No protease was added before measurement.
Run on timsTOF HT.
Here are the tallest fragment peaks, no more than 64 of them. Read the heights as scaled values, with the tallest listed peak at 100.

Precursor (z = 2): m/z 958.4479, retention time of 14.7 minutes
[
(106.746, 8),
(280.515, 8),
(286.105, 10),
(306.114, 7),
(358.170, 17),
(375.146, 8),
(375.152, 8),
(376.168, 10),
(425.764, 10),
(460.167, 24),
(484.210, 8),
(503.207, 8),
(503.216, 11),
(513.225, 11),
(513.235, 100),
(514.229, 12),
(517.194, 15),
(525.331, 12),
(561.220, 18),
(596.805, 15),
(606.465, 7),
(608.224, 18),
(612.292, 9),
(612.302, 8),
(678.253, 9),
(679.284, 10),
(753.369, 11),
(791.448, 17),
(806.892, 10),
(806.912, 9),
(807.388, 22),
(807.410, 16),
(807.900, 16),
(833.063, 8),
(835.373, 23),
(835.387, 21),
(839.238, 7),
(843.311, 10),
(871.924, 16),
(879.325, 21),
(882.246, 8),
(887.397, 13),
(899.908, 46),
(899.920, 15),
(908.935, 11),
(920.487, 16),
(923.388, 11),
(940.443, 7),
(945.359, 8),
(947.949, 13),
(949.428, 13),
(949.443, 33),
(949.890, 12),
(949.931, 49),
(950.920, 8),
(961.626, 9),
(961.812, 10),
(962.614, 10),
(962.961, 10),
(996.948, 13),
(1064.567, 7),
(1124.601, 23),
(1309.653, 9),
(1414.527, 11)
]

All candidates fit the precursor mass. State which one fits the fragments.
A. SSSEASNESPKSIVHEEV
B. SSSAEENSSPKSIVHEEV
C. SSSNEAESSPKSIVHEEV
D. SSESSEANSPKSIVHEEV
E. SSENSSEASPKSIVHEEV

D

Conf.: near certain
Assignments: y(4) = 513.24, p-NH3^2 = 949.93, b(17)^2 = 899.91, p-H2O^2 = 949.44, b(5)-H2O = 460.17, y(10) = 1124.60, b(9) = 879.33, b(16)^2 = 835.39, y(3) = 376.17, y(15)^2 = 806.89, b(3)-H2O = 286.11, y(12) = 1309.65, b(7) = 678.25, int(SSEA) = 375.15, y(5) = 612.30